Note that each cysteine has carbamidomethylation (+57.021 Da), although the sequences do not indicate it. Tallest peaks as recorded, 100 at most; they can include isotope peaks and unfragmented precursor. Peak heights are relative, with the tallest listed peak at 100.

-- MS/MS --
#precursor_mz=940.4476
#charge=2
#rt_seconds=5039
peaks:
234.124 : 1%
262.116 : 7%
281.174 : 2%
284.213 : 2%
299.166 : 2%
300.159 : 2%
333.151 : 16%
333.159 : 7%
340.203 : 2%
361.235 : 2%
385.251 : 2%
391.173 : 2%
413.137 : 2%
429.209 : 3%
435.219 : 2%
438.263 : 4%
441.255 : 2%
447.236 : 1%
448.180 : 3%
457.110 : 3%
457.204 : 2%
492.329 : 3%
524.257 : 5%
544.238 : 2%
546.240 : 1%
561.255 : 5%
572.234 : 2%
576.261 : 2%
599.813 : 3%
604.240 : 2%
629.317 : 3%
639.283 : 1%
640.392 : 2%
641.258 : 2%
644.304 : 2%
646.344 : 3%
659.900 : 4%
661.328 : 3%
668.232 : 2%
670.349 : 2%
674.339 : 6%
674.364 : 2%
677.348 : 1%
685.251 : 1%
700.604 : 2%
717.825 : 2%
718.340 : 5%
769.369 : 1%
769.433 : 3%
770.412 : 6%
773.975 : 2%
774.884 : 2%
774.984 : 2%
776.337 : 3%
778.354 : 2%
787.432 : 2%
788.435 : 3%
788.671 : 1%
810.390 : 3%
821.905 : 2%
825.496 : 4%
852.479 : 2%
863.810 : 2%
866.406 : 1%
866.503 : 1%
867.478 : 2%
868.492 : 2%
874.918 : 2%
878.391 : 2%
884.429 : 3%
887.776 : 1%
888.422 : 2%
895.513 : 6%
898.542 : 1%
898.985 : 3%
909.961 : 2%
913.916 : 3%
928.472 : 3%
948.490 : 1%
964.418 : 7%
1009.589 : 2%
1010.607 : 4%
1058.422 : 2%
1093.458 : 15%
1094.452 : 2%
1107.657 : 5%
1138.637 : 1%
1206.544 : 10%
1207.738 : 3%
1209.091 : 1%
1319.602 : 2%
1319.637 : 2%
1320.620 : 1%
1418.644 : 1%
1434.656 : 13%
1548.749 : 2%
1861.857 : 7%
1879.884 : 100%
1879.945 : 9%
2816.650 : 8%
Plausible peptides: {"NFAIDIIESTHDYWR": 0.99}
Monoisotopic mass: 1878.8901 Da; Precursor error: -5.0 ppm; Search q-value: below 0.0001; Species: Bos taurus; Precursor neutral mass: 1878.881 Da; Order taken from the database: N1-F2, S9-T10, Y13-R15
Explained peaks:
  1879.884 p
  1093.458 y8
  1434.656 y11
  1206.544 y9
  333.159 b3
  262.116 b2
  964.418 y7
  674.339 b6
  770.412 b7-17
  524.257 y3
  561.255 b5
  776.337 y5
  429.209 b4-17
  874.918 y14-17^2
  717.825 y11^2
  544.238 b5-17
  1319.637 y10
  787.432 b7
  639.283 y4
  234.124 a2

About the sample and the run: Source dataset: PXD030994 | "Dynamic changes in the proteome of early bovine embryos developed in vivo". Organism of origin: Bos taurus. Conditions of this sample: strain: Holstein (donor dams); material: pooled embryos; setting: developed in vivo; time: 8-12 cell stage. Protein cleavage by trypsin. The instrument was timsTOF Pro.